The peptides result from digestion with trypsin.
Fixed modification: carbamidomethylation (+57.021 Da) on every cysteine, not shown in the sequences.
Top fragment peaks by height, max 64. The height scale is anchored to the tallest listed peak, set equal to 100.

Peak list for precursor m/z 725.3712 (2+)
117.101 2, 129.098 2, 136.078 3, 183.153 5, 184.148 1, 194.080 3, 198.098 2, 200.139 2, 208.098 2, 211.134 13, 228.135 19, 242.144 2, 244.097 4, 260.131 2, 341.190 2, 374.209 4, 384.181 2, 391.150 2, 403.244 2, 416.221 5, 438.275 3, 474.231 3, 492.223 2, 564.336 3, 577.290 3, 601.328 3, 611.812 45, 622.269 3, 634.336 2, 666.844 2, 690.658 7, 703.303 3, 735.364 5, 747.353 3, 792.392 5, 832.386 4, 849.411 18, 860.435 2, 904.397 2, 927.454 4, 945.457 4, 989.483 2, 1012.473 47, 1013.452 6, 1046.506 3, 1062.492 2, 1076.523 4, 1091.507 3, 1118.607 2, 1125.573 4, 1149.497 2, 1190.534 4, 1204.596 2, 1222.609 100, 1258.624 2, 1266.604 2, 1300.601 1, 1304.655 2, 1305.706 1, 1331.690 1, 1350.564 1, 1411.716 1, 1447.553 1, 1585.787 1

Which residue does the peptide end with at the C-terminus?
K (lysine).

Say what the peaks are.
735.364: y6; 792.392: y7; 849.411: y8; 1012.473: y9; 1125.573: y10; 1222.609: y11; 611.812: y11^2; 228.135: b2; 438.275: b4; 601.328: b5; 374.209: y3-17; 832.386: y8-17; 1204.596: y11-18; 666.844: y12-18^2; 200.139: a2; 136.078: imm Y

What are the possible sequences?
VQPIYGGTNEIMK
Confidence in the match: 0.99

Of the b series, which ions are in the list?
b2, b4 and b5.

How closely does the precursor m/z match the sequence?
The theoretical m/z is 725.3740, which gives an error of -3.8 ppm.

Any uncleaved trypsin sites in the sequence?
No.